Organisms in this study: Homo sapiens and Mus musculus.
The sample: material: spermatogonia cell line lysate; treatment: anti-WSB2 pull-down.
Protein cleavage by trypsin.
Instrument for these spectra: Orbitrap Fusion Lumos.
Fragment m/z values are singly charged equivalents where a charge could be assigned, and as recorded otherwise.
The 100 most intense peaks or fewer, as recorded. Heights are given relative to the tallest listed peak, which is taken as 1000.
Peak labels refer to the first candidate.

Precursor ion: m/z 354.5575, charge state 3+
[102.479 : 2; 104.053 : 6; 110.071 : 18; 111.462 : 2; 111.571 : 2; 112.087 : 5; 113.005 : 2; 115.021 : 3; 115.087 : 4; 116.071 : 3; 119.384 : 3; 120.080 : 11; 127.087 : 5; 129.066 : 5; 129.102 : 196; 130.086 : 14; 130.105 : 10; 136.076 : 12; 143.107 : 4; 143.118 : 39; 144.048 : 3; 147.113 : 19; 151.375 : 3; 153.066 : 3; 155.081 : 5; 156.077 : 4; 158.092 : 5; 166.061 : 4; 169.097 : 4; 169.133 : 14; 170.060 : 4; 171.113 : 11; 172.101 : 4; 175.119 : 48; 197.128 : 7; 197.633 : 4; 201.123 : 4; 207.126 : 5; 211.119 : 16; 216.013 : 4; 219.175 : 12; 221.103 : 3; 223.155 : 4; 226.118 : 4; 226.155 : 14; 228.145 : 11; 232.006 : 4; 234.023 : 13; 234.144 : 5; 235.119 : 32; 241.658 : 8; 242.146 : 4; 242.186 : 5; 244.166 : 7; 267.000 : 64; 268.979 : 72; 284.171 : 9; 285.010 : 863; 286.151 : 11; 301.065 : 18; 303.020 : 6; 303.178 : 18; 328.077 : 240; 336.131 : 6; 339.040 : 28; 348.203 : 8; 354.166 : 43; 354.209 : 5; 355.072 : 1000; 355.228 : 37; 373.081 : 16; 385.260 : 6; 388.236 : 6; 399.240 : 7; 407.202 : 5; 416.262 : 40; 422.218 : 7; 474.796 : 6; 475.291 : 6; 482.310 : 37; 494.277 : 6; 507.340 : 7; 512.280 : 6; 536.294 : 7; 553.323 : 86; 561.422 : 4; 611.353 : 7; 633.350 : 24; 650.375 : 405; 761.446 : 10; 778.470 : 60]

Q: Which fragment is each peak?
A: {"110.071": "imm H", "112.087": "imm R-NH3", "143.118": "a2+", "158.092": "y1-NH3+", "171.113": "b2+", "175.119": "y1+", "286.151": "y2-NH3+", "303.178": "y2+", "348.203": "int PHI", "416.262": "y3+", "474.796": "y8++", "536.294": "y4-NH3+", "553.323": "y4+", "633.350": "y5-NH3+", "650.375": "y5+", "761.446": "y6-NH3+", "778.470": "y6+"}

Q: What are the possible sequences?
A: LGIKPHIQR, probability 99%

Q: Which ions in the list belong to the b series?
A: b2.

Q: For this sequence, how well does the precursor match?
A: Calculated m/z 354.5575 implies an error of +0.1 ppm.

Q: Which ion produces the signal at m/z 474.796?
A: The peak at m/z 474.796 is y8++: the last 8 residues (GIKPHIQR), charge 2+.

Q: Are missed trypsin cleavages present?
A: Missed cleavages: none.